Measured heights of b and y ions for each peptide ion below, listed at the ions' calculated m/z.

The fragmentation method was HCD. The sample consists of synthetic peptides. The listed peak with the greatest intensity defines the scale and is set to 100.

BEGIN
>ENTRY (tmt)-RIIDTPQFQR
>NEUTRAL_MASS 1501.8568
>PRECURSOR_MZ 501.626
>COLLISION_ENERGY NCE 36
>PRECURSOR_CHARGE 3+
  m/z (Th)  Intensity Annotation
================================
   175.119         22         y1
   193.639          9       b1²⁺
   250.181          4       b2²⁺
   303.178          3         y2
   306.723          4       b3²⁺
   338.182          8       y5²⁺
   364.237        100       b4²⁺
   386.271          4         b1
   414.761         18       b5²⁺
   450.246         15         y3
   463.287          4       b6²⁺
   499.355          2         b2
   527.316         30       b7²⁺
   578.305         18         y4
   600.851          5       b8²⁺
   612.439          3         b3
   664.880          4       b9²⁺
   675.357         45         y5
   727.466         12         b4
   776.405         33         y6
   828.514          3         b5
   891.432          6         y7
  1004.516          2         y8
  1053.625          4         b7
  1117.600          2         y9
END

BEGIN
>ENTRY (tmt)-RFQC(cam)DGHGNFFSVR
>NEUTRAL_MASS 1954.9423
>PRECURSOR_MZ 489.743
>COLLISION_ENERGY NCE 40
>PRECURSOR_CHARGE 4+
  m/z (Th)  Intensity Annotation
================================
   175.119         72         y1
   193.639          3       b1²⁺
   274.187          8         y2
   331.203          4       b3²⁺
   361.219         48         y3
   377.517         13       b7³⁺
   396.524          8       b8³⁺
   411.218          4       b4²⁺
   434.538         11       b9³⁺
   468.732        100       b5²⁺
   482.243          1       y8²⁺
   497.242         85       b6²⁺
   508.288         43         y4
   533.340          8         b2
   565.772          8       b7²⁺
   594.283          9       b8²⁺
   651.304          8       b9²⁺
   655.356         25         y5
   661.398          2         b3
   769.399          8         y6
   821.429          3         b4
   826.421         15         y7
   936.456          9         b5
   993.477          8         b6
END

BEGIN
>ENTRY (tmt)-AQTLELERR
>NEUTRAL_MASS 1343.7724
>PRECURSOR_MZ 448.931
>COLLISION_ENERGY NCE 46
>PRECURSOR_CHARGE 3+
  m/z (Th)  Intensity Annotation
================================
   166.114         22       y2²⁺
   175.119        100         y1
   230.635          2       y3²⁺
   287.177          9       y4²⁺
   301.207         76         b1
   331.220          5         y2
   351.698          1       y5²⁺
   429.266         92         b2
   458.764          2       y7²⁺
   460.263          3         y3
   530.314         43         b3
   573.347          3         y4
   643.398          8         b4
   702.389          3         y5
   772.440          6         b5
   815.473          1         y6
   916.521          1         y7
END

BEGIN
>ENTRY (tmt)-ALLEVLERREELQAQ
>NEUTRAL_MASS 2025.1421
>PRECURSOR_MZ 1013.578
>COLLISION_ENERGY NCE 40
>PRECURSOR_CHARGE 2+
  m/z (Th)  Intensity Annotation
================================
   147.076         14         y1
   218.114          9         y2
   301.207        100         b1
   346.172          2         y3
   414.291         79         b2
   515.275          4       y8²⁺
   527.375         40         b3
   577.361          4       b8²⁺
   655.411         11       b9²⁺
   656.418         72         b4
   685.873          7      y11²⁺
   719.933          7      b10²⁺
   750.394          2      y12²⁺
   755.486         42         b5
   784.454         14      b11²⁺
   806.936          2      y13²⁺
   840.996          7      b12²⁺
   868.570         22         b6
   873.442         14         y7
   905.025          9      b13²⁺
   940.544          4      b14²⁺
   997.613         17         b7
  1029.544         12         y8
  1153.714          5         b8
  1370.739          4        y11
  1499.781          3        y12
END

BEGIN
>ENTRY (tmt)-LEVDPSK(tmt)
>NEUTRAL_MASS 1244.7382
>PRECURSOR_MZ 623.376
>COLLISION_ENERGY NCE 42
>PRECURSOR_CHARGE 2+
  m/z (Th)  Intensity Annotation
================================
   343.254         26         b1
   376.276         27         y1
   463.308         10         y2
   472.297         46         b2
   560.361        100         y3
   571.365         10         b3
   675.387          6         y4
   686.392         51         b4
   774.456          2         y5
   903.498          3         y6
END

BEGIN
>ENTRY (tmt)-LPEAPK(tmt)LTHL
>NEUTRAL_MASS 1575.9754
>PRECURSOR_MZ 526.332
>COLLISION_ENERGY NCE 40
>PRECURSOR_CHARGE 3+
  m/z (Th)  Intensity Annotation
================================
   132.102          1         y1
   269.161         54         y2
   343.254         97         b1
   370.208         10         y3
   440.307          3         b2
   469.305          5       y6²⁺
   483.293          3         y4
   504.824          5       y7²⁺
   547.852        100       b6²⁺
   569.350         60         b3
   604.394         45       b7²⁺
   617.871          6       y9²⁺
   640.387         33         b4
   654.918         36       b8²⁺
   723.448          2       b9²⁺
   737.440          1         b5
   840.550          2         y5
   937.603          9         y6
  1008.640          2         y7
  1234.736          1         y9
END

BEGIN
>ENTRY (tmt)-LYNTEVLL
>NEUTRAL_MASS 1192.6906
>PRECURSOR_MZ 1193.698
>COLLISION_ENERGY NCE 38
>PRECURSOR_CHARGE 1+
  m/z (Th)  Intensity Annotation
================================
   343.254         91         b1
   506.318         48         b2
   620.361         53         b3
   721.408         35         b4
   850.451        100         b5
   949.519         27         b6
  1062.603          5         b7
END

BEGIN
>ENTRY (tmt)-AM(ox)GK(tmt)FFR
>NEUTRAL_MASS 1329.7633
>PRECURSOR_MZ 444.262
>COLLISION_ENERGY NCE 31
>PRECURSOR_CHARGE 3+
  m/z (Th)  Intensity Annotation
================================
   175.119        100         y1
   301.207         12         b1
   322.187          4         y2
   413.760          7       y4²⁺
   431.765         39       b4²⁺
   442.271         60       y5²⁺
   448.243          2         b2
   469.256          5         y3
   505.299         68       b5²⁺
   515.789          4       y6²⁺
   578.833         28       b6²⁺
   883.535          2         y5
END

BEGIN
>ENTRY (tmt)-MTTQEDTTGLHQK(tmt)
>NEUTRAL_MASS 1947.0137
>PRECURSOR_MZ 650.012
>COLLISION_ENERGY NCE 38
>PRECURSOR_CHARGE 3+
  m/z (Th)  Intensity Annotation
================================
   321.200         78       y3²⁺
   361.211         13         b1
   376.276         61         y1
   377.742          4       y4²⁺
   406.253         13       y5²⁺
   456.777          8       y6²⁺
   462.258         12         b2
   504.334        100         y2
   507.301         15       y7²⁺
   563.306         16         b3
   564.814          4       y8²⁺
   629.335          6       y9²⁺
   641.393         58         y3
   691.365         24         b4
   693.365          2      y10²⁺
   722.851          6      b11²⁺
   743.889          2      y11²⁺
   754.477          5         y4
   786.880          5      b12²⁺
   794.412          2      y12²⁺
   811.499         14         y5
   820.407         14         b5
   912.546          7         y6
   935.434         33         b6
  1013.594          4         y7
  1036.482          7         b7
  1137.530          5         b8
  1194.551         20         b9
  1307.635         12        b10
END